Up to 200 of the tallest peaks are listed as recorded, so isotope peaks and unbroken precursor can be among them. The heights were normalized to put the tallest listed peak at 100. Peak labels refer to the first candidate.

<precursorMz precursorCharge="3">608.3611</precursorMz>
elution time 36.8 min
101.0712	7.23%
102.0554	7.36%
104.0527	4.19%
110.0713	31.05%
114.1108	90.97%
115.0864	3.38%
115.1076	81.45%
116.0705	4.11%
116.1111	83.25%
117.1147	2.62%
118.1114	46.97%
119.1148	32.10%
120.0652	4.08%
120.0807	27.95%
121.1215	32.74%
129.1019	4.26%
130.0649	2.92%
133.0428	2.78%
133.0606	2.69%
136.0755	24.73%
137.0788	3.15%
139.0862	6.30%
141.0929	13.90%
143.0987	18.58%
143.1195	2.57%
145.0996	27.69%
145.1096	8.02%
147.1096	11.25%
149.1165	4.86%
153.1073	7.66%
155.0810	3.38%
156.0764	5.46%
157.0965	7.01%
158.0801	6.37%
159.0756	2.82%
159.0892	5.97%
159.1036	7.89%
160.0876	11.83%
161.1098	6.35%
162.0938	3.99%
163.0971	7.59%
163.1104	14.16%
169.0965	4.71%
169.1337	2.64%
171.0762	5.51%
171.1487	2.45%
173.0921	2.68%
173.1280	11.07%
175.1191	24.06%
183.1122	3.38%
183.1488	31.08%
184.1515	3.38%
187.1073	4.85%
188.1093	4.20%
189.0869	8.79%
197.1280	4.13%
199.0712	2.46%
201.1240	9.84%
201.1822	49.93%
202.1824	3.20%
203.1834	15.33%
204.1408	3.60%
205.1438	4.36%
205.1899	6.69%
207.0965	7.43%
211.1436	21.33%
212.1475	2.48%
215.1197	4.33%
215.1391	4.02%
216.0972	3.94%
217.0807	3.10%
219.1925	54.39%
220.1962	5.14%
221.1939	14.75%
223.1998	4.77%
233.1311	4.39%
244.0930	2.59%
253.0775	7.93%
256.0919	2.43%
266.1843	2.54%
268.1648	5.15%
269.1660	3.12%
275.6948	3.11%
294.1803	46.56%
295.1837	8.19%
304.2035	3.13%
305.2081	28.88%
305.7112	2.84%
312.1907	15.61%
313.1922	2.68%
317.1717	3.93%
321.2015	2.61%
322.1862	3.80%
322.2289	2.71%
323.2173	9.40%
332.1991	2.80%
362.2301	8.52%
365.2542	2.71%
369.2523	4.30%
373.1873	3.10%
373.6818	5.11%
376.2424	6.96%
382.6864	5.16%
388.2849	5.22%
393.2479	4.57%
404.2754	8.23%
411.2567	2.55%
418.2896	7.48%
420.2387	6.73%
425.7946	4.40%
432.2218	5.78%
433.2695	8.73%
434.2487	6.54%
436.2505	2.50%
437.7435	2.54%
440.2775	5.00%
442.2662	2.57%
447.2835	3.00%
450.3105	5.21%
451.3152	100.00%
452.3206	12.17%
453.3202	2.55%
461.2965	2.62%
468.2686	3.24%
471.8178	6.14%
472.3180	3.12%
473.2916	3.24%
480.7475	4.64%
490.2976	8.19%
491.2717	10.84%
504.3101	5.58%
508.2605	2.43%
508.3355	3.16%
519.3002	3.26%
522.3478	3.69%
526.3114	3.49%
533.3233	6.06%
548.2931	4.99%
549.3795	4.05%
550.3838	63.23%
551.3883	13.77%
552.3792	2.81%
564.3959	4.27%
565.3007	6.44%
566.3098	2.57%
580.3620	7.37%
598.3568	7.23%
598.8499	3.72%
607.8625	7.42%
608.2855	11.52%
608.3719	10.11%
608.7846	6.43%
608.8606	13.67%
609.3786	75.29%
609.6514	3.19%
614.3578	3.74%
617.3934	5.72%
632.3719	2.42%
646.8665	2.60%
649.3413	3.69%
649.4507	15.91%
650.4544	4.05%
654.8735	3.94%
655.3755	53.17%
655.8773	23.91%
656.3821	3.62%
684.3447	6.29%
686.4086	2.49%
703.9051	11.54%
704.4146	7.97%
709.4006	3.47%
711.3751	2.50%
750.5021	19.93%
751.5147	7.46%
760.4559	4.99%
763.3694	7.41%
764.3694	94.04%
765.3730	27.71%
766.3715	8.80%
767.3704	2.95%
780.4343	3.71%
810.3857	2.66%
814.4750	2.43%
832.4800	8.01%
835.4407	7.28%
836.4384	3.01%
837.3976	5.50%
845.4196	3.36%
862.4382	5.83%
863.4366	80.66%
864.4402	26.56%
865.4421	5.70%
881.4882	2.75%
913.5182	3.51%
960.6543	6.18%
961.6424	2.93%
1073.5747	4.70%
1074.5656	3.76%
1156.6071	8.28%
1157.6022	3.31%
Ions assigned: imm. E at 102.0554; reporter ion at 114.1108; reporter ion at 115.1076; reporter ion at 116.1111; reporter ion at 117.1147; reporter ion at 118.1114; reporter ion at 119.1148; reporter ion at 121.1215; y2^2+ at 275.6948; internal PLT-H2O at 294.1803; internal PLT-H2O M+1 at 295.1837; internal PLT at 312.1907; internal PLT M+1 at 313.1922; b1 at 362.2301; internal VPLT at 411.2567; y1 at 451.3152; y1 M+1 at 452.3206; y1 M+2 at 453.3202; y6-H2O^2+ at 471.8178; y6-H2O^2+ M+1 at 472.3180; b2 at 491.2717; b3 at 548.2931; y2 at 550.3838; y2 M+1 at 551.3883; b4 at 649.3413; y3 at 649.4507; y3 M+1 at 650.4544; y4 at 750.5021; b5 at 764.3694; b5 M+1 at 765.3730; b5 M+2 at 766.3715; b5 M+3 at 767.3704; a6 at 835.4407; a6 M+1 at 836.4384; b6-H2O at 845.4196; b6 at 863.4366; b6 M+1 at 864.4402; b6 M+2 at 865.4421; b8 at 1073.5747; b9-H2O at 1156.6071; b9-H2O M+1 at 1157.6022
Best match: [iTRAQ8plex]-GEGTDVPLTVVK[iTRAQ8plex] (0.99)
Modifications: an iTRAQ 8-plex tag on the N-terminus and an iTRAQ 8-plex tag on K12
Elemental formula: C67[13C]14H139N19[15N]2O25
Calculated mass: 1822.0661 Da
Bonds covered: 10 of 11
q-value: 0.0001
Neutral mass: 1822.061 Da

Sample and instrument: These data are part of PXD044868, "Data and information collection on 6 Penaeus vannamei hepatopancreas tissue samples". Source species: Penaeus vannamei. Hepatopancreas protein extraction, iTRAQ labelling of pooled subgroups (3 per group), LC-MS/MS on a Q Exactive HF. Sample conditions: material: hepatopancreas; treatment: white spot syndrome virus infection; time: 12 h post infection. Cleavage enzyme: trypsin. Data were collected on Q Exactive HF.